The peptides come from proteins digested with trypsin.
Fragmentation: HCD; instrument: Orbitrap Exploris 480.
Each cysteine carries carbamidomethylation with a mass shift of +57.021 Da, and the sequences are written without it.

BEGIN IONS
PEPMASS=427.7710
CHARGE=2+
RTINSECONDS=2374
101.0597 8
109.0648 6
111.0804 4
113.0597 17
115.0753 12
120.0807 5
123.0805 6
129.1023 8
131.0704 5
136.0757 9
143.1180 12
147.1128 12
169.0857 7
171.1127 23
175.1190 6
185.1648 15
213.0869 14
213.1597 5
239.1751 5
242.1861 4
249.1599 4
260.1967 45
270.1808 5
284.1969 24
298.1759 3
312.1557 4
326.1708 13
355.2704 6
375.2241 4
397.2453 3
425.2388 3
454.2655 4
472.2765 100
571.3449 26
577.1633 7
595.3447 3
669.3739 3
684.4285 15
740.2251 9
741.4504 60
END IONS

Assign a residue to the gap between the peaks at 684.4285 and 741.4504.
The observed gap, 57.0219, agrees with the residue mass of glycine (G), 57.0215.

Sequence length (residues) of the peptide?
It contains 8 residues.

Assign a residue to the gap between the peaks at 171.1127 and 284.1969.
Between the peaks lies a gap of 113.0842, matching leucine or isoleucine (L/I), for which the residue mass is 113.0841.

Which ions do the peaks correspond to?
147.1128 = y1 +K; 260.1967 = y2 +I; 375.2241 = y3 +D; 472.2765 = y4 +P; 571.3449 = y5 +V; 684.4285 = y6 +L; 741.4504 = y7 +G; 171.1127 = b2 +LG; 284.1969 = b3 +L; 595.3447 = b6 +VPD; 129.1023 = y1-H2O; 242.1861 = y2-H2O; 454.2655 = y4-H2O; 143.1180 = a2; 185.1648 = int LV-CO; 213.0869 = int PD; 213.1597 = int LV; 270.1808 = int GLV; 312.1557 = int VPD; 326.1708 = int PDI; 425.2388 = int LVPD

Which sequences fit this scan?
LGLVPDIK (99%)

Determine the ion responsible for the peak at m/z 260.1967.
m/z: 260.1967 | Ion: y2 | Description: the last 2 residues (IK), charge 1+

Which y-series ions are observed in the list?
y1, y2, y3, y4, y5, y6 and y7.

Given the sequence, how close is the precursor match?
The error is +0.2 ppm relative to the theoretical m/z of 427.7709.